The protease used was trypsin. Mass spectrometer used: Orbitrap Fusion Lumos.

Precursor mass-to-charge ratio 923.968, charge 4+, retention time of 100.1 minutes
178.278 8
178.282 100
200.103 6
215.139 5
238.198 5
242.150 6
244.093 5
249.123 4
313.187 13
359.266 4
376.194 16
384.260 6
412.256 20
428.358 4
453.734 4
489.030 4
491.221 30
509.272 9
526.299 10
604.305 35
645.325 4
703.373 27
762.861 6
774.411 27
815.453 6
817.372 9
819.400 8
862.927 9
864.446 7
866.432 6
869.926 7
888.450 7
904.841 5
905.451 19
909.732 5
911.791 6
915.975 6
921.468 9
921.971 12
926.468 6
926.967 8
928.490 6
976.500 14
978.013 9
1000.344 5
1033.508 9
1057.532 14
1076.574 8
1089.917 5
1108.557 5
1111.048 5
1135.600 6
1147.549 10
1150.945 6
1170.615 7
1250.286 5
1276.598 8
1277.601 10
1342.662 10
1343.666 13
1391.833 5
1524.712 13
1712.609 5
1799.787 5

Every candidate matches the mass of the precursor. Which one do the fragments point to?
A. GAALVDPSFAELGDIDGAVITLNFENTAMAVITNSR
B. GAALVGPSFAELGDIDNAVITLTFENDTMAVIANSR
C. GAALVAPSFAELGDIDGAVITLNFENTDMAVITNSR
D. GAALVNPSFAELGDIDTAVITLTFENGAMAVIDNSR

Candidate D.

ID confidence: 99%
Explained peaks: 604.31 = y5 | 491.22 = y4 | 774.41 = y7 | 703.37 = y6 | 412.26 = b5 | 905.45 = y8 | 376.19 = y3 | 1057.53 = b11 | 313.19 = b4 | 1524.71 = y14 | 1343.67 = b14 13C | 1147.55 = y11 | 1342.66 = b14 | 1277.60 = y12 13C | 526.30 = b6 | 509.27 = b6-NH3 | 1033.51 = y10 | 1276.60 = y12 | 926.97 = y17++ 13C | 819.40 = y15++ | 1170.62 = b12 | 869.93 = y16++ | 928.49 = b10 | 926.47 = y17++ | 384.26 = a5 | 200.10 = b3 | 762.86 = y14++ | 215.14 = int(IT) | 1111.05 = y21-NH3++ | 244.09 = int(EN) | 645.33 = int(PSFAEL) | 249.12 = int(TF)